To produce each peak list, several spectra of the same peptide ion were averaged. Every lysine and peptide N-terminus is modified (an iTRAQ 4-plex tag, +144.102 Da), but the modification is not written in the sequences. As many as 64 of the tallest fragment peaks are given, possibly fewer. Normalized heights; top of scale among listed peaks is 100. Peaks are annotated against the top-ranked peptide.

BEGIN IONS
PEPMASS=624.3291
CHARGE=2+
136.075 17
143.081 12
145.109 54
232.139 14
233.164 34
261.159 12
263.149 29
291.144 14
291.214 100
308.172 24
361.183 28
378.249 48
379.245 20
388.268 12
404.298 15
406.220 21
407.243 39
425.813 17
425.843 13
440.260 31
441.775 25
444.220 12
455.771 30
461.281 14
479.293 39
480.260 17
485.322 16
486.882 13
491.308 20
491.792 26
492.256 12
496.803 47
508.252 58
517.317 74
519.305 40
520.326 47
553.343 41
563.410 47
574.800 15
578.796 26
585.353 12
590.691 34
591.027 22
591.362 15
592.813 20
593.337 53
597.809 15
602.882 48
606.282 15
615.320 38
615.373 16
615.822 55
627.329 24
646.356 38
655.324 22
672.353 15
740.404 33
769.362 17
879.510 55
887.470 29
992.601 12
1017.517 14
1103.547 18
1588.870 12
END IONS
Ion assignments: 145.109: cleaved tag, 232.139: b1, 291.214: y1, 361.183: b2, 378.249: y2, 379.245: y2 M+1, 461.281: y3-H2O, 479.293: y3, 480.260: a3, 508.252: b3, 593.337: y4, 615.320: parent-H2O++, 615.822: parent-H2O++ M+1, 627.329: a4, 655.324: b4, 740.404: y5, 769.362: b5, 887.470: y6
Leading candidate: SEFFNTSK
Confidence in the match: 99%
Modifications: only the fixed ones
Calculated monoisotopic mass: 1246.6437 Da
Intensity explained: 37%
Bond coverage: 7 of 7
Order taken from the database: none

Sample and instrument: In terms of species, the sample is from Plasmodium falciparum. MS/MS fragmentation: HCD.